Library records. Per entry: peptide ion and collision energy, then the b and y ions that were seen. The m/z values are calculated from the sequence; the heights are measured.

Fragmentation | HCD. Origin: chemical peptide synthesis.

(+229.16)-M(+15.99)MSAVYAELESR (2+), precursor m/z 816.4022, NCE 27
175.119 (21) y(1)
262.151 (100) y(2)
377.206 (31) b(1)
504.278 (47) y(4)
508.246 (14) b(2)
595.278 (9) b(3)
666.315 (13) b(4)
704.357 (10) y(6)
765.384 (31) b(5)
867.421 (20) y(7)
928.447 (14) b(6)
966.489 (11) y(8)
999.484 (6) b(7)
1037.526 (11) y(9)
1124.558 (15) y(10)
1255.599 (22) y(11)
1370.653 (19) b(10)

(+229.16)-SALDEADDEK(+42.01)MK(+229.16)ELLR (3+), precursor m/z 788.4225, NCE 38
175.119 (98) y(1)
288.203 (11) y(2)
317.202 (40) b(1)
388.239 (50) b(2)
401.287 (34) y(3)
444.297 (6) y(5)^2+
501.323 (34) b(3)
509.818 (6) y(6)^2+
530.330 (12) y(4)
594.870 (32) y(7)^2+
616.350 (98) b(4)
659.392 (100) y(8)^2+
716.905 (67) y(9)^2+
745.393 (36) b(5)
774.419 (13) y(10)^2+
809.937 (18) y(11)^2+
816.430 (13) b(6)
874.458 (27) y(12)^2+
887.588 (8) y(5)
917.469 (11) b(12)^2+
931.457 (39) b(7)
931.972 (11) y(13)^2+
981.990 (22) b(13)^2+
988.514 (10) y(14)^2+
1018.628 (6) y(6)
1024.033 (9) y(15)^2+
1038.532 (14) b(14)^2+
1046.484 (37) b(8)
1095.074 (22) b(15)^2+
1175.526 (12) b(9)
1188.734 (5) y(7)
1317.776 (3) y(8)
1345.632 (4) b(10)
1432.803 (2) y(9)
1547.830 (3) y(10)
1618.867 (2) y(11)

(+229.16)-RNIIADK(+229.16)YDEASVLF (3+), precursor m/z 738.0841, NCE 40
166.086 (40) y(1)
250.661 (7) b(2)^2+
279.170 (24) y(2)
307.203 (3) b(3)^2+
363.745 (7) b(4)^2+
386.271 (13) b(1)
399.263 (3) b(5)^2+
456.777 (29) b(6)^2+
500.314 (5) b(2)
613.398 (3) b(3)
635.406 (10) b(7)^2+
716.937 (7) b(8)^2+
774.451 (100) b(9)^2+
838.972 (51) b(10)^2+
874.491 (44) b(11)^2+
912.546 (46) b(6)
918.007 (52) b(12)^2+
967.541 (5) b(13)^2+

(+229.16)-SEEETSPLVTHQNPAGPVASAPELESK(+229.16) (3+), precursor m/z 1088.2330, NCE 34
317.202 (5) b(1)
376.276 (16) y(1)
446.245 (8) b(2)
463.308 (30) y(2)
575.287 (11) b(3)
592.350 (15) y(3)
704.330 (16) b(4)
705.434 (16) y(4)
720.364 (8) b(11)^2+
784.394 (30) b(12)^2+
791.438 (4) y(14)^2+
805.378 (22) b(5)
834.477 (2) y(5)
841.415 (35) b(13)^2+
889.942 (6) b(14)^2+
892.410 (57) b(6)
912.489 (1) y(16)^2+
925.460 (7) b(15)^2+
931.530 (100) y(6)
953.971 (8) b(16)^2+
981.018 (2) y(17)^2+
989.462 (4) b(7)
1002.567 (25) y(7)
1052.031 (4) b(18)^2+
1089.599 (30) y(8)
1102.547 (57) b(8)
1131.066 (2) b(20)^2+
1160.636 (27) y(9)
1201.615 (46) b(9)
1259.704 (8) y(10)
1302.663 (32) b(10)
1356.757 (24) y(11)
1413.779 (24) y(12)
1439.722 (6) b(11)
1484.816 (8) y(13)
1567.780 (3) b(12)
1581.869 (25) y(14)
1681.823 (4) b(13)
1695.911 (5) y(15)

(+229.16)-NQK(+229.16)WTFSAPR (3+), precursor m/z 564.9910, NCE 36
175.119 (88) y(1)
272.172 (12) y(2)
344.213 (12) b(1)
415.268 (38) b(3)^2+
508.308 (25) b(4)^2+
558.832 (50) b(5)^2+
577.309 (25) y(5)
611.351 (25) y(8)^2+
632.366 (38) b(6)^2+
675.380 (25) y(9)^2+
675.882 (100) b(7)^2+
678.357 (25) y(6)
711.401 (62) b(8)^2+
759.927 (50) b(9)^2+
864.436 (25) y(7)